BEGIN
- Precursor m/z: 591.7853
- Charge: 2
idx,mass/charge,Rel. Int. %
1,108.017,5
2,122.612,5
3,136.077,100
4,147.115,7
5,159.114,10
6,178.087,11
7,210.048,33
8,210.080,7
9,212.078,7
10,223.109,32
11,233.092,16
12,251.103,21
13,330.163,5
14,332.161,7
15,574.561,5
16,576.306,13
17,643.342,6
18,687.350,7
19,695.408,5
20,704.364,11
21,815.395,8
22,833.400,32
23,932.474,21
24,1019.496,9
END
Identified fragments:
y1: 147.115
y6: 576.306
y7: 704.364
y8: 833.400
y9: 932.474
y10: 1019.496
b2: 251.103
y3-NH3: 330.163
y8-H2O: 815.395
b2-H2O: 233.092
b3-H2O: 332.161
a2: 223.109
imm(Y): 136.077
Call: YSVEQSAAAEK (0.99)
Mods: none; Molecular formula: C50H79N13O20; Calculated mass: 1181.5564 Da; Precursor mass error: -0.3 ppm; Share of listed intensity explained: 74%; Bond coverage: 6 of 10; Protein: Flotillin-like protein FloT (floT, O32076); Position in protein: 327-337; Species: Bacillus subtilis; Residues the ladder does not order: S6-E10

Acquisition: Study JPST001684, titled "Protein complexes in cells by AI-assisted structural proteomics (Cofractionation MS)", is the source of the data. The sample material stems from Bacillus subtilis subsp. subtilis str. 168. Digestion of the proteins employed trypsin. Measurements were performed with Q Exactive as the instrument.